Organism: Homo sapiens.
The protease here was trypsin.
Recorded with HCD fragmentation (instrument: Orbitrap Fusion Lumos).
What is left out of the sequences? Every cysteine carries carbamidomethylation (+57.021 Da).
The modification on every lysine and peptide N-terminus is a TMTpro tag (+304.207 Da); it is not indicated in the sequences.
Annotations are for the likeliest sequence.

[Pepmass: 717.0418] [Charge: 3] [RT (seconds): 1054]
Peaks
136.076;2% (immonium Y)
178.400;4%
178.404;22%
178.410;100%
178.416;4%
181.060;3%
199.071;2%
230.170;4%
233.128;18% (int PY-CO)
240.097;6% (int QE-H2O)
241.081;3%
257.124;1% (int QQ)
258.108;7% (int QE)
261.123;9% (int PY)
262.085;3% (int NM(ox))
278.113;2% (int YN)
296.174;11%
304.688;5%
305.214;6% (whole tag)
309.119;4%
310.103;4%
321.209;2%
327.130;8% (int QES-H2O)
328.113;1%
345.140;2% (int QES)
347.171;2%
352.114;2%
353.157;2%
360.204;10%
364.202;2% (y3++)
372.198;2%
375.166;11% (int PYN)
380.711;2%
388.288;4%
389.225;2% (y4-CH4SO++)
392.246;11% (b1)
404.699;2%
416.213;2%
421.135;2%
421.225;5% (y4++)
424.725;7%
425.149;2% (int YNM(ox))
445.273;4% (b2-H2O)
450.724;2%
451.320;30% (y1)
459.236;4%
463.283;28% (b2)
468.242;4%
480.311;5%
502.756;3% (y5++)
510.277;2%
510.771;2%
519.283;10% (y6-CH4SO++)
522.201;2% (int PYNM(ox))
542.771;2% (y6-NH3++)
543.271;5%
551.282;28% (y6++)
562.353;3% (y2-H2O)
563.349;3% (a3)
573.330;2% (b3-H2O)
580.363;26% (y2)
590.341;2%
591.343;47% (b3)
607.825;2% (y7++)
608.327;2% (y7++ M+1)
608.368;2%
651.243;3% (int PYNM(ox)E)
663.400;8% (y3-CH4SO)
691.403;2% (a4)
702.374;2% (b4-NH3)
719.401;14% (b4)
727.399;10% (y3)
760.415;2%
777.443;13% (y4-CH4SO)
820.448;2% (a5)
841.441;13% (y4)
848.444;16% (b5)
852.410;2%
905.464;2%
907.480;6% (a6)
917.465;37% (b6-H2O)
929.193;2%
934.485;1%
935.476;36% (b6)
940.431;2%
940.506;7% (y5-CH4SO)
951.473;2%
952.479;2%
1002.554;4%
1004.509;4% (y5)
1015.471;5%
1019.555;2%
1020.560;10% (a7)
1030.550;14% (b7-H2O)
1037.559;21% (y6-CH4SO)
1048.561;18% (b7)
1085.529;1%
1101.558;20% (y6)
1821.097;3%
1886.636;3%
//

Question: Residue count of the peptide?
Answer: Peptide length = 13 residues.

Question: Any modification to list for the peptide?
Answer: Yes. Modification list: oxidation on M11.

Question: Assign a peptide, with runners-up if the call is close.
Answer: {"SAQQESLPYNM(ox)EK": "very strong, 99%"}

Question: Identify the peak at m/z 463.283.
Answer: m/z 463.283 corresponds to b2, i.e. the first 2 residues (SA), charge 1+.